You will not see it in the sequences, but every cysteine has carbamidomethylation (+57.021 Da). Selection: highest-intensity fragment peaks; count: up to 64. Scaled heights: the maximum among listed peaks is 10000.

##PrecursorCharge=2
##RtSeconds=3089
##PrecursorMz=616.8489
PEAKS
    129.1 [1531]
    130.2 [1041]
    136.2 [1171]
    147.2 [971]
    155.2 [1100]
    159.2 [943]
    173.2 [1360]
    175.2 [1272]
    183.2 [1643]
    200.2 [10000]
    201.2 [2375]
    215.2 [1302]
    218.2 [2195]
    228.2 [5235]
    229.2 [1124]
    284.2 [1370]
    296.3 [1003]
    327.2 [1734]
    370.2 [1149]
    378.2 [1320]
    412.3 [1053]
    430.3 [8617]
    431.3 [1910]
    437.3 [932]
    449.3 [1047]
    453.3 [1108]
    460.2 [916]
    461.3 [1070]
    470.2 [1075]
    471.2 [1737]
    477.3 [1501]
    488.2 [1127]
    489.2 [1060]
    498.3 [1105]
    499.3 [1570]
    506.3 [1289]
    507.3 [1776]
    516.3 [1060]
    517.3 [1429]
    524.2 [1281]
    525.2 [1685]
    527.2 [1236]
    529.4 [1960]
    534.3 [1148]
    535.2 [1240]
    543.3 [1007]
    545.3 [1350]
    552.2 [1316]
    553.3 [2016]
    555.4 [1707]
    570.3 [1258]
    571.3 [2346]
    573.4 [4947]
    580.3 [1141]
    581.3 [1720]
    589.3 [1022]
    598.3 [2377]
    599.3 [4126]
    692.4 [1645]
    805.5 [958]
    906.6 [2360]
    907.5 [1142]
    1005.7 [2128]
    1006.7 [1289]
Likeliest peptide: NIVTLYVPDAK
Confidence: near certain
Mods: none
Elemental formula: C57H93N13O17
Calculated mass: 1231.6812 Da
Precursor mass error: +1.6 ppm
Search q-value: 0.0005
Species: Trypanosoma brucei
Precursor neutral mass: 1231.683 Da
Order taken from the database: N1-I2, P8-D9
Interpreted peaks: y1-H2O at 129.1; Y immonium at 136.2; y1 at 147.2; a2 at 200.2; y2 at 218.2; b2 at 228.2; b3 at 327.2; y4-H2O at 412.3; y4 at 430.3; y4 M+1 at 431.3; y5 at 529.4; y6 at 692.4; y7 at 805.5; y8 at 906.6; y8 M+1 at 907.5; y9 at 1005.7; y9 M+1 at 1006.7

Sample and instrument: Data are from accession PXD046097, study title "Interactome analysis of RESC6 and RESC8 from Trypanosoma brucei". Organism: Trypanosoma brucei. Experimental condition: strain: procyclic form 29-13; material: mitochondrial extract; extract: streptavidin pulldown of biotinylated proteins; genotype: RESC6-TurboID, RESC14 RNAi. Protein cleavage by trypsin. Fragmentation by HCD; spectra measured on Orbitrap Fusion Lumos. Low-resolution MS/MS; allow 0.5 m/z on fragment masses.